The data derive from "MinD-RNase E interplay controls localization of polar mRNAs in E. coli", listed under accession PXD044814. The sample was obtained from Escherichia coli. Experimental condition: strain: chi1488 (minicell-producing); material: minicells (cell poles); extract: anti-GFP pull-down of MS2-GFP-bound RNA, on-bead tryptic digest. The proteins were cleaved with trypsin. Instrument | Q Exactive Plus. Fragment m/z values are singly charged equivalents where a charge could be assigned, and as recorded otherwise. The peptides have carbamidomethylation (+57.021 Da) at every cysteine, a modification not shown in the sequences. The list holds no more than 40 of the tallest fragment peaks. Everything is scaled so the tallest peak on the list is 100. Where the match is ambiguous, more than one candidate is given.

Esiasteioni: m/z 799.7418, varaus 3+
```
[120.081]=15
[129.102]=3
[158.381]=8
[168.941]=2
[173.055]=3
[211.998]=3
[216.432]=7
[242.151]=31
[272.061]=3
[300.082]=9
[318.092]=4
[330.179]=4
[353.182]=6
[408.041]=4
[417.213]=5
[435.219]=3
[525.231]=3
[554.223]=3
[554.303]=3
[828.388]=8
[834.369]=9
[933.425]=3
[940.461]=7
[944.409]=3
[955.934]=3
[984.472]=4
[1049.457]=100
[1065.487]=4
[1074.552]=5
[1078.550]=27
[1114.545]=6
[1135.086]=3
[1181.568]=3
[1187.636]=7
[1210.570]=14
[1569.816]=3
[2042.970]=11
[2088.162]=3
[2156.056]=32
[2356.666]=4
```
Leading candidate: IQLYVARDDLPEGVYNEQFK - 90%
Modified residues: none
Chemical formula: C109H165N27O34
Precursor error: +1.0 ppm
Bonds covered: 7 of 19
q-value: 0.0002
Protein: Lysine--tRNA ligase (lysS, Q8XD57)
Protein positions: 95-114
Protein's organism: Escherichia coli
Observed mass: 2396.204 Da
Assigned peaks:
| m/z | ion |
|---|---|
| 120.081 | imm(F) |
| 129.102 | y1-H2O |
| 242.151 | b2 |
| 828.388 | y6 |
| 940.461 | y16^2 |
| 984.472 | y8 |
| 1074.552 | b9 |
| 1078.550 | y18^2 |
| 1187.636 | b10 |
| 1210.570 | y10 |
| 1569.816 | b14 |
| 2042.970 | y17 |
| 2156.056 | y18 |